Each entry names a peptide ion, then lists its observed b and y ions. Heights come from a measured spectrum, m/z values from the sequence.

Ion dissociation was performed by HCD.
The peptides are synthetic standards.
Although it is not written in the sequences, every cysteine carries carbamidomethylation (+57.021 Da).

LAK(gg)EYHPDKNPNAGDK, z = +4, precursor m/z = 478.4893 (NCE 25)
147.1128 7 y(1)
185.1284 17 b(2)
301.1506 12 y(6)++
319.1612 3 y(3)
352.5087 16 y(10)+++
358.1721 1 y(7)++
390.1983 7 y(4)
398.1950 3 y(11)+++
422.2196 3 y(8)++
427.2664 6 b(3)
428.7192 14 b(6)++
452.5495 19 y(12)+++
479.7331 2 y(9)++
495.5637 9 y(13)+++
504.2412 3 y(5)
507.9197 2 b(12)+++
528.2595 63 y(10)++
556.3090 6 b(4)
576.2763 93 y(14)+++
588.9482 17 b(15)+++
596.7889 3 y(11)++
598.8066 4 b(9)++
599.9553 100 y(15)+++
601.2940 10 y(6)
655.8280 6 b(10)++
678.3206 3 y(12)++
715.3369 4 y(7)
719.3723 2 b(5)
742.8419 7 y(13)++
843.4319 2 y(8)
856.4312 4 b(6)

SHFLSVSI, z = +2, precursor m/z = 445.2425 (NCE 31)
110.0706 7 H immonium
132.1019 73 y(1)
219.1339 90 y(2)
225.0982 81 b(2)
372.1666 100 b(3)
485.2507 30 b(4)
572.2827 31 b(5)
671.3511 11 b(6)
758.3832 19 b(7)

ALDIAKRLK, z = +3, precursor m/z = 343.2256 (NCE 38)
147.1128 8 y(1)
185.1284 7 b(2)
260.1969 5 y(2)
272.7001 3 y(4)++
300.1554 1 b(3)
308.2187 7 y(5)++
364.7607 5 y(6)++
416.2980 24 y(3)
422.2742 1 y(7)++
544.3929 25 y(4)
615.4301 100 y(5)
728.5141 12 y(6)
843.5411 11 y(7)

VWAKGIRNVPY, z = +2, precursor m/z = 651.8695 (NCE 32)
182.0812 44 y(1)
279.1339 100 y(2)
286.1550 38 b(2)
463.2720 11 b(8)++
473.7771 11 y(8)++
509.2956 16 y(9)++
512.8062 9 b(9)++
542.3085 3 b(5)
561.3326 5 b(10)++
602.3353 21 y(10)++
648.3464 8 y(5)
655.3926 2 b(6)
761.4304 4 y(6)
818.4519 50 y(7)
925.5366 12 b(8)
946.5469 25 y(8)
1017.5840 53 y(9)
1024.6051 22 b(9)
1203.6633 3 y(10)

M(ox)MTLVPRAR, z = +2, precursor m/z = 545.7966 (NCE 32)
175.1190 78 y(1)
246.1561 10 y(2)
250.1586 14 y(4)++
279.0832 46 b(2)
299.6928 12 y(5)++
356.2348 8 y(6)++
380.1308 24 b(3)
406.7587 20 y(7)++
472.2789 40 y(8)++
493.2149 9 b(4)
499.3099 100 y(4)
598.3784 14 y(5)
711.4624 34 y(6)
812.5101 43 y(7)
916.4743 15 b(8)
943.5506 8 y(8)

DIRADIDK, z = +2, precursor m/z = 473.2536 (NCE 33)
147.1128 47 y(1)
229.1183 5 b(2)
262.1397 30 y(2)
286.1454 1 b(5)++
359.1981 2 y(6)++
375.2238 13 y(3)
385.2194 6 b(3)
415.7402 40 y(7)++
456.2565 33 b(4)
561.2878 4 y(5)
571.2834 100 b(5)
684.3675 44 b(6)
717.3890 2 y(6)
799.3945 44 b(7)

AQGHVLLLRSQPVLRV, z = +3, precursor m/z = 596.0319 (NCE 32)
118.0863 1 y(1)
200.1030 20 b(2)
257.1244 4 b(3)
292.2000 3 y(5)++
387.2714 1 y(3)
394.1833 14 b(4)
477.7958 5 y(8)++
486.3398 1 y(4)
493.2518 9 b(5)
494.8062 2 b(9)++
534.3378 13 y(9)++
583.3926 14 y(5)
590.8799 24 y(10)++
602.3515 5 b(11)++
606.3358 3 b(6)
647.4219 100 y(11)++
696.9561 81 y(12)++
700.4120 2 b(13)++
711.4512 2 y(6)
719.4199 3 b(7)
756.9541 1 b(14)++
765.4855 20 y(13)++
793.9963 98 y(14)++
798.4832 5 y(7)
832.5040 1 b(8)
858.0256 3 y(15)++

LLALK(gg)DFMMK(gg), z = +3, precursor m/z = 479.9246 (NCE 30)
196.6017 2 y(2)++
227.1754 60 b(2)
261.1557 100 y(1)
262.1220 2 y(3)++
298.2125 22 b(3)
392.1962 75 y(2)
523.2367 15 y(3)
570.7806 7 y(7)++
606.2992 9 y(8)++
670.3051 7 y(4)
768.4614 3 b(6)
785.3320 11 y(5)
915.5298 3 b(7)
1027.4700 18 y(6)
1046.5703 3 b(8)